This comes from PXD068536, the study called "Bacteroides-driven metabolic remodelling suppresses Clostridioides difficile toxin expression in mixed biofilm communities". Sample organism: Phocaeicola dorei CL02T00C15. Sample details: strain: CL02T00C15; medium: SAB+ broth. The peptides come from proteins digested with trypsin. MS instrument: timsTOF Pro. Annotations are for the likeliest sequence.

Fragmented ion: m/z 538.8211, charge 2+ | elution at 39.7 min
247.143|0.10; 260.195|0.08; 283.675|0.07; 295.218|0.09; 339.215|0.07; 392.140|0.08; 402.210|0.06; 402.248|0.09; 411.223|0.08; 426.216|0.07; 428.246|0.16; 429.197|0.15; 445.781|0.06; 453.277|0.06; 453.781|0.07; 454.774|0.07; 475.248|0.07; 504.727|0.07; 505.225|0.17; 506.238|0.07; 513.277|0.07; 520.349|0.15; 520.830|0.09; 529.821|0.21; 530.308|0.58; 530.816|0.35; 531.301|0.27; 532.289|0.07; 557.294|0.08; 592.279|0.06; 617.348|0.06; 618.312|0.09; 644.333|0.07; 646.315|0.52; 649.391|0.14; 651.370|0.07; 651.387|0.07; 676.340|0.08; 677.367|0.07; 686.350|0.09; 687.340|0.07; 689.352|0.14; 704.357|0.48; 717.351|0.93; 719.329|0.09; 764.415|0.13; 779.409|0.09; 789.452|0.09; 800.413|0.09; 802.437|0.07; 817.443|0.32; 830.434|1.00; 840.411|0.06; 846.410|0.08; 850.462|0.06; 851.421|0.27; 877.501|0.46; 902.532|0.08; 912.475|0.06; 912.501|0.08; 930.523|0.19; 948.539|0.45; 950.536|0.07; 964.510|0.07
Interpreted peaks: 260.20 is y(2); 520.35 is y(4); 649.39 is y(5); 764.42 is y(6); 877.50 is y(7); 948.54 is y(8); 428.25 is b(4); 557.29 is b(5); 704.36 is b(6); 817.44 is b(7); 930.52 is b(8); 295.22 is b(3)-H2O; 411.22 is b(4)-NH3; 686.35 is b(6)-H2O; 687.34 is b(6)-NH3; 800.41 is b(7)-NH3; 912.50 is b(8)-H2O; 789.45 is a(7); 902.53 is a(8); 529.82 is precursor-H2O²⁺; 530.31 is precursor-NH3²⁺; 429.20 is int AIDE; 505.23 is int IDEF
Match: KAIDEFLLK
P(correct): 99%
Modifications: none | Mass error: -0.1 ppm | Matched intensity: 43% | Bond coverage: 8 of 8 | Protein's organism: Phocaeicola dorei | Measured neutral mass: 1075.628 Da | Stretches of unproven order: none